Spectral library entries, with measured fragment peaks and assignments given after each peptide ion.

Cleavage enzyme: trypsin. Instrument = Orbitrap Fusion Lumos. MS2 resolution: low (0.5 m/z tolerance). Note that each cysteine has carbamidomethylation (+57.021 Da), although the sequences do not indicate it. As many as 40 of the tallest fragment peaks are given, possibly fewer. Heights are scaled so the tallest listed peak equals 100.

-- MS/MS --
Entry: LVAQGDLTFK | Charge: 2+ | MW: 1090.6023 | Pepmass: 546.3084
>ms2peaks
185.2 [23%] [a2]
200.2 [2%]
213.3 [12%] [b2]
284.2 [3%] [b3]
294.2 [2%] [y2]
369.3 [2%]
395.4 [6%]
422.9 [2%]
457.0 [3%]
459.2 [5%]
480.4 [2%]
485.3 [2%]
490.0 [3%] [y9^2]
498.4 [2%]
508.4 [6%] [y4]
513.4 [2%]
528.4 [3%]
537.0 [2%]
539.6 [3%]
563.4 [2%]
569.4 [2%]
586.4 [2%]
617.3 [2%]
675.4 [2%]
676.5 [5%]
680.4 [25%] [y6]
688.2 [4%]
697.2 [2%]
715.5 [2%]
733.5 [3%]
773.5 [4%]
790.5 [2%] [y7-H2O]
791.5 [10%] [y7-NH3]
805.5 [7%]
808.5 [16%] [y7]
844.5 [4%]
861.5 [3%] [y8-H2O]
879.5 [100%] [y8]
918.6 [8%]
978.6 [11%] [y9]
Confidence: 99%

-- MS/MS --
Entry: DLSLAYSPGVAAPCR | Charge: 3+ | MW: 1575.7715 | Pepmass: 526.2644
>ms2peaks
201.2 [40%] [a2]
216.7 [10%] [y3^2]
229.1 [14%] [b2]
252.2 [6%] [y4^2]
254.2 [6%]
272.2 [7%]
298.2 [13%] [b3-H2O]
313.3 [5%]
316.2 [12%] [b3]
325.2 [5%]
341.2 [7%]
411.3 [9%] [b4-H2O]
414.4 [50%] [y8^2]
432.3 [53%] [y3]
448.7 [5%] [y9-H2O^2]
458.0 [12%] [y9^2]
476.4 [7%]
482.4 [6%] [b5-H2O]
498.4 [5%]
500.4 [10%] [b5]
503.3 [40%] [y4]
508.3 [5%]
517.5 [6%]
530.4 [6%] [y10-H2O^2]
574.3 [100%] [y5]
587.3 [7%]
645.4 [7%] [b6-H2O]
663.4 [8%] [b6]
673.4 [15%] [y6]
730.4 [34%] [y7]
732.4 [10%] [b7-H2O]
750.5 [9%] [b7]
821.5 [6%]
827.5 [62%] [y8]
828.4 [5%] [y8+i]
886.5 [7%] [b9-H2O]
904.5 [10%] [b9]
914.5 [25%] [y9]
1077.6 [10%] [y10]
1148.6 [7%] [y11]
Confidence: 99%

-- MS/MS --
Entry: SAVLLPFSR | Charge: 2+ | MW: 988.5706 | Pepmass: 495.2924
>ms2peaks
159.1 [7%] [b2]
175.2 [4%] [y1]
185.2 [6%]
213.2 [12%]
253.5 [4%]
258.1 [24%] [b3]
259.1 [11%]
281.2 [4%]
299.0 [8%]
310.3 [4%] [y5^2]
326.3 [5%]
343.2 [6%] [a4]
367.3 [5%]
371.4 [17%] [b4]
382.3 [4%]
424.0 [4%]
438.3 [5%]
440.6 [5%]
449.0 [4%]
456.4 [6%]
458.4 [6%]
459.6 [4%]
466.3 [5%] [b5-H2O]
467.3 [7%]
477.1 [13%]
478.0 [5%]
486.3 [4%] [precursor-H2O^2]
489.3 [6%] [y4-NH3]
506.3 [100%] [y4]
513.1 [5%]
567.3 [4%]
570.4 [5%]
578.9 [6%]
589.5 [4%]
619.4 [64%] [y5]
628.7 [5%]
644.4 [6%]
732.5 [80%] [y6]
767.4 [5%]
831.5 [25%] [y7]
Confidence: 99%

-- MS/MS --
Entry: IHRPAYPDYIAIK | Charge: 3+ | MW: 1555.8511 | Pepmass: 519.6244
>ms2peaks
249.2 [24%]
251.3 [6%] [b2]
277.3 [6%]
281.1 [27%]
299.0 [44%]
313.5 [7%] [y3-H2O]
341.1 [6%]
345.0 [10%]
355.9 [16%]
358.9 [9%]
369.6 [12%] [b6^2]
410.4 [20%] [y7^2]
415.1 [27%]
416.0 [6%]
473.3 [9%]
476.3 [17%]
482.2 [35%] [y12^3]
501.4 [10%]
510.6 [6%]
543.5 [7%]
557.4 [27%] [b5-H2O or b9^2]
560.4 [9%]
575.4 [17%] [b5]
593.0 [15%]
597.4 [8%]
607.5 [9%] [y5]
613.6 [8%]
625.4 [6%]
646.3 [25%]
649.6 [12%] [b11^2]
654.1 [23%] [y11^2]
710.5 [8%] [a6]
722.6 [71%] [y12^2]
738.5 [32%] [b6]
761.4 [100%]
819.5 [34%] [y7]
874.6 [17%]
983.6 [8%]
1113.7 [14%] [b9]
1297.8 [7%] [b11]
Confidence: 99%